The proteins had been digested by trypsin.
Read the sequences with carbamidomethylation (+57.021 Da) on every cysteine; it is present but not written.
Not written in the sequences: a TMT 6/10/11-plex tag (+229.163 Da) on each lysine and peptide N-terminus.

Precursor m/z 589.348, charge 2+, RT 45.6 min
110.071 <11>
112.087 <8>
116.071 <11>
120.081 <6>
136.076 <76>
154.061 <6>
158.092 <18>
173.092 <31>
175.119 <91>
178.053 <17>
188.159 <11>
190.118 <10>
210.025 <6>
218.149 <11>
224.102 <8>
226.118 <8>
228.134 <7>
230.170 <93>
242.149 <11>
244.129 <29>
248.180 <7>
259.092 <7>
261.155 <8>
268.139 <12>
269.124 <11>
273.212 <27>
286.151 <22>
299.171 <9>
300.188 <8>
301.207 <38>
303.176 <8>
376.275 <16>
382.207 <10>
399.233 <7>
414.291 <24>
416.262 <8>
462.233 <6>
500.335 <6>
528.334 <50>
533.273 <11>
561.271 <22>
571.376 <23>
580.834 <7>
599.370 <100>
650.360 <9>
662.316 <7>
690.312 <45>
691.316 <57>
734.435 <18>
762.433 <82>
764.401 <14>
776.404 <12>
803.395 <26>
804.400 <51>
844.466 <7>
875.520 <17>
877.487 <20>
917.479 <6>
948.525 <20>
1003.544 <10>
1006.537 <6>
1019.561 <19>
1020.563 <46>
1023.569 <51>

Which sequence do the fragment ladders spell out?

Precursor (2+) at m/z 589.348: neutral mass 1176.681 Da.

We read the y series from the C-terminus, starting from water plus a proton (19.018):
y1 175.119: +156.101 = R
y2 303.176: +128.057 = Q
y3 416.262: +113.086 = L/I
y5 650.360: +234.098 = a mass that would fit A + Y, or F + S, or H + P
y6 764.401: +114.041 = N
y7 877.487: +113.086 = L/I
Last y ion to whole peptide (MH+): 300.20 = A with the terminal +229.16

For the b series, read from the N-terminus and start from a proton (1.007):
b1 301.207: +300.200 = A with the terminal +229.16
b2 414.291: +113.084 = L/I
b3 528.334: +114.043 = N
b4 599.370: +71.036 = A
b5 762.433: +163.063 = Y
b6 875.520: +113.087 = L/I
Gap between the last b ion and the whole peptide (MH+, less water): 284.16 = a mass that would fit Q + R

Matched peptide: ALNAYLQR. Calculated mass: 1176.682 Da. Telling L from I takes more than these masses.

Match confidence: firm
Identified fragments: 175.119 [y1], 303.176 [y2], 416.262 [y3], 650.360 [y5], 764.401 [y6], 877.487 [y7], 301.207 [b1], 414.291 [b2], 528.334 [b3], 599.370 [b4], 762.433 [b5], 875.520 [b6], 158.092 [y1-NH3], 286.151 [y2-NH3], 399.233 [y3-NH3], 273.212 [a1], 500.335 [a3], 571.376 [a4], 734.435 [a5], 580.834 [parent-NH3(2+)], 228.134 [internal LN], 242.149 [internal LQ], 299.171 [internal LNA], 462.233 [internal LNAY], 112.087 [immonium R-NH3], 136.076 [immonium Y], 230.170 [intact tag]